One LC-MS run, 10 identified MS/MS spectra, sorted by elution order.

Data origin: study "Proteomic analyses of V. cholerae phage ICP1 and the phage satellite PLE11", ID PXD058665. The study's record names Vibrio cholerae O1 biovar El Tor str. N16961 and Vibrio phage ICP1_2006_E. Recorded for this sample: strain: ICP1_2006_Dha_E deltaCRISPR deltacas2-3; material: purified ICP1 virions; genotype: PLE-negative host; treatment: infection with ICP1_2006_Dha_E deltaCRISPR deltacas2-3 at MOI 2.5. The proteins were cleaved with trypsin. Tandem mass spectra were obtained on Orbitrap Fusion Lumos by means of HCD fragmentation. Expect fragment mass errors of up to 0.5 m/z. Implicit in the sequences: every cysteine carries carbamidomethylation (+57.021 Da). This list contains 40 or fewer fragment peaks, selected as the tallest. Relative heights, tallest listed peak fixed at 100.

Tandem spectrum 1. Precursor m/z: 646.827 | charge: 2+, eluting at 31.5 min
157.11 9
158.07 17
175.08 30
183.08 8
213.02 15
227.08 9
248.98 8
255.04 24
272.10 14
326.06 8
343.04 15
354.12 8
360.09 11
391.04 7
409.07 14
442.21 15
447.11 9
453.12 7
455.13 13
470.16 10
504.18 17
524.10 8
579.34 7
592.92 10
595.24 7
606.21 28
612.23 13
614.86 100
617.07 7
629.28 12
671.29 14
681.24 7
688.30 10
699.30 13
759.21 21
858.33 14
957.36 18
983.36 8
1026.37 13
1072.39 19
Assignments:
157.11 → y1-H2O
158.07 → y1-NH3
175.08 → y1
255.04 → b2-NH3
272.10 → b2
343.04 → a3 or y3-NH3
354.12 → b3-NH3
360.09 → y3
442.21 → a4
447.11 → y4
453.12 → b4-NH3
470.16 → b4
595.24 → b6-NH3
612.23 → b6
671.29 → a7
699.30 → b7
Call: RDVVAASM[+15.9949]SNAR
Estimated confidence: 99%
Intensity explained: 36%
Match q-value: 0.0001

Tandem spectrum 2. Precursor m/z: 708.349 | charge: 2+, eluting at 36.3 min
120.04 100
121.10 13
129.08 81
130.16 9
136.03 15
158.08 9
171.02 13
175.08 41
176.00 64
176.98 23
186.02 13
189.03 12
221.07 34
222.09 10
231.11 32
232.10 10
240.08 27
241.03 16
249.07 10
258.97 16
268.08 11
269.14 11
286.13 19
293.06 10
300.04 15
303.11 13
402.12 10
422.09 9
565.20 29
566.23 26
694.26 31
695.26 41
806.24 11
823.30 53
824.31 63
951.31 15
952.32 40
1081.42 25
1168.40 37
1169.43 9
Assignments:
136.03 → immonium Y
158.08 → y1-NH3
175.08 → y1
221.07 → a2
231.11 → b2-H2O
249.07 → b2
286.13 → y2-NH3
303.11 → y2
402.12 → y3
565.20 → y4
694.26 → y5
806.24 → y6-NH3
823.30 → y6
951.31 → y7
Call: FTSEKEEYVQR
Estimated confidence: 99%
Intensity explained: 31%
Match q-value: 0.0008

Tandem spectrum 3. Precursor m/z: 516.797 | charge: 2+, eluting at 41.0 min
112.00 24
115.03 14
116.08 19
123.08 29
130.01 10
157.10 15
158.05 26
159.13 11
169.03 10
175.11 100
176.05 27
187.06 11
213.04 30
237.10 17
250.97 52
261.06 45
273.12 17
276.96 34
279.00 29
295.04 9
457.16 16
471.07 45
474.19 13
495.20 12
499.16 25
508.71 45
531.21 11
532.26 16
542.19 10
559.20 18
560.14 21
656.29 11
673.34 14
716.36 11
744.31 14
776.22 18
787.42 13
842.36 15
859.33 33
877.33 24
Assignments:
157.10 → y1-H2O
158.05 → y1-NH3
175.11 → y1
273.12 → y2-NH3
457.16 → y4-NH3
474.19 → y4
508.71 → precursor-NH3^2
559.20 → b5
656.29 → y6-H2O
Call: RTTSILADR
Estimated confidence: 90%
Intensity explained: 29%
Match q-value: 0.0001

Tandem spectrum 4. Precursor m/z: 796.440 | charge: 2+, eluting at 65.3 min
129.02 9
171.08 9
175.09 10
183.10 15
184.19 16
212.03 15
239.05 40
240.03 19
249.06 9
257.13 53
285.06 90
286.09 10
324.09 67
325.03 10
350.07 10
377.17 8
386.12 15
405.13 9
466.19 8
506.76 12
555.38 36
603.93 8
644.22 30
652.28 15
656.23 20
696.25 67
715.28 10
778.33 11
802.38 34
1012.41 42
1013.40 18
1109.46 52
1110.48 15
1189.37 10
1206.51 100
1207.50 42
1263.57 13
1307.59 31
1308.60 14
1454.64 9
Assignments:
175.09 → y1
257.13 → a2
285.06 → b2
386.12 → b3
506.76 → y10^2
555.38 → y11^2
603.93 → y12^2
644.22 → y6
715.28 → y7
802.38 → y8
1012.41 → y10
1013.40 → y10 isotope
1109.46 → y11
1110.48 → y11 isotope
1206.51 → y12
1207.50 → y12 isotope
1307.59 → y13
1308.60 → y13 isotope
1454.64 → y14
Call: HFTPPPISAPTALSR
Estimated confidence: 99%
Intensity explained: 61%
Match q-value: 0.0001

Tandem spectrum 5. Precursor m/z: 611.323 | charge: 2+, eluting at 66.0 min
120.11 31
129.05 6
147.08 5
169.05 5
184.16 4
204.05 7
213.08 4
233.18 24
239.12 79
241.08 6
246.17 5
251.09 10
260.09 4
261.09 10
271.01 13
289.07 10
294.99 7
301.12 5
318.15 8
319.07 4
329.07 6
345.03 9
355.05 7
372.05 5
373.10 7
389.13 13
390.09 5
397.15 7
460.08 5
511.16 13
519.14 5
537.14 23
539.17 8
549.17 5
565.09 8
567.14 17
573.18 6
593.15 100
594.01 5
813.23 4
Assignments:
129.05 → y1-H2O
147.08 → y1
204.05 → y2
233.18 → a2
261.09 → b2
301.12 → y3-NH3
318.15 → y3
372.05 → y4-NH3
389.13 → y4
573.18 → y6
Call: FLMQEAIANGK
Estimated confidence: 99%
Intensity explained: 17%
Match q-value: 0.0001

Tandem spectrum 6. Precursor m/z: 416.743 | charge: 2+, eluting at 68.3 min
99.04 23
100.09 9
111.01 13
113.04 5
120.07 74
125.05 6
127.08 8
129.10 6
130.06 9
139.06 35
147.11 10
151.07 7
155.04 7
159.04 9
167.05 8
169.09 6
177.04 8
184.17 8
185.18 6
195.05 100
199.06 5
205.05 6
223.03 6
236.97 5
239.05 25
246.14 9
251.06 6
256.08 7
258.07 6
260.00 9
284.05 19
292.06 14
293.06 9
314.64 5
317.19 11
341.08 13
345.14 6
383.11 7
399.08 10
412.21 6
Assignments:
129.10 → y1-H2O
130.06 → y1-NH3
147.11 → y1
159.04 → immonium W
177.04 → a2
205.05 → b2
246.14 → y2
284.05 → b3-H2O
345.14 → y3
Call: FGPWVVK
Estimated confidence: 90%
Intensity explained: 15%
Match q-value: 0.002

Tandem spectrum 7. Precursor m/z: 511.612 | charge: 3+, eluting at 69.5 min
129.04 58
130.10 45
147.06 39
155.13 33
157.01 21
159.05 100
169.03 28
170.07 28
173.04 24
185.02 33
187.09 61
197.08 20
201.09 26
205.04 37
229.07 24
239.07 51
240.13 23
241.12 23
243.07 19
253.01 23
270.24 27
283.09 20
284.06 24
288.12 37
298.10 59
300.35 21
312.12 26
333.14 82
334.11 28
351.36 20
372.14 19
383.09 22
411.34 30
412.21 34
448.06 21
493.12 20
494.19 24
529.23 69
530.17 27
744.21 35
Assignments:
129.04 → y1-H2O
147.06 → y1
159.05 → immonium W
205.04 → b2
333.14 → y2
494.19 → b9-NH3^2 or b9-H2O^2
529.23 → y4
530.17 → y4 isotope
Call: FGEVSQKDIPVWK
Estimated confidence: 90%
Intensity explained: 32%
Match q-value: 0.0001

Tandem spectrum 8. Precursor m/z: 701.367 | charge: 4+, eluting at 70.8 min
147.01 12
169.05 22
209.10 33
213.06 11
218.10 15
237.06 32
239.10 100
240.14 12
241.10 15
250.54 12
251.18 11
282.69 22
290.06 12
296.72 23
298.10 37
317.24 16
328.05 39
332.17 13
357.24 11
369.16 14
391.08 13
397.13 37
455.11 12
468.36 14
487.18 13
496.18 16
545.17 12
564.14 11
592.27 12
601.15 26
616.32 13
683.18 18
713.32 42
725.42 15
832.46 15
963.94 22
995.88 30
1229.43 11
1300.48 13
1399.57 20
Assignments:
147.01 → y1
209.10 → a2
218.10 → y2
237.06 → b2
290.06 → b3-H2O
296.72 → b5^2
317.24 → y3
357.24 → y7^2
455.11 → b4
545.17 → y5
564.14 → a5
592.27 → b5
616.32 → y6
713.32 → y7
725.42 → b13^2
832.46 → b15^2 or y23^3
995.88 → b18^2
Call: HVAM[+15.9949]HVAASRPEFLTPDDVPAEVVAK
Estimated confidence: 99%
Intensity explained: 38%
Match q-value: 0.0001

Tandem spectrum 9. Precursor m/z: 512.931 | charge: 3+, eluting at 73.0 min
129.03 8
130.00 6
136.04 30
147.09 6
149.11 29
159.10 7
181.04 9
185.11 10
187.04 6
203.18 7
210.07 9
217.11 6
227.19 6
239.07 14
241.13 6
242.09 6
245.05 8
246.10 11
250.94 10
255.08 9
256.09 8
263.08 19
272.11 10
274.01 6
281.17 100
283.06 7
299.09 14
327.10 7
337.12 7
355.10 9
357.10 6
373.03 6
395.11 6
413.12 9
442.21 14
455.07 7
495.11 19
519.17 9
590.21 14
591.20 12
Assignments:
129.03 → y1-H2O
136.04 → immonium Y
147.09 → y1
246.10 → y2
272.11 → a2
357.10 → y3-H2O
519.17 → y5
590.21 → y6
Call: WLAEGNYLAGSEVK
Estimated confidence: 90%
Intensity explained: 19%
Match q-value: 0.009

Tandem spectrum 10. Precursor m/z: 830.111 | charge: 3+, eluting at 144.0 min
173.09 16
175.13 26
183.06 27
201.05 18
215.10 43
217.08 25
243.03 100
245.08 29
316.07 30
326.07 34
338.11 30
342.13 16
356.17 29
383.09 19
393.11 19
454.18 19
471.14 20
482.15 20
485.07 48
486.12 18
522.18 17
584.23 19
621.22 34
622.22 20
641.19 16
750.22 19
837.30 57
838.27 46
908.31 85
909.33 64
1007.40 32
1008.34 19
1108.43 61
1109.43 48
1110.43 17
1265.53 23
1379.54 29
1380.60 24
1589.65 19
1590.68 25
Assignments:
175.13 → y1
215.10 → a2
243.03 → b2
338.11 → b3-H2O
356.17 → b3
393.11 → y3
485.07 → b4
486.12 → b4 isotope
522.18 → y4
584.23 → b5
621.22 → y5
641.19 → b12^2
750.22 → y6
837.30 → y7
908.31 → y8
1007.40 → y9
1008.34 → y9 isotope
1108.43 → y10
1379.54 → y13
1589.65 → y15
Call: EIIEVPFAPLDGVTVASEVEAFR
Estimated confidence: 99%
Intensity explained: 57%
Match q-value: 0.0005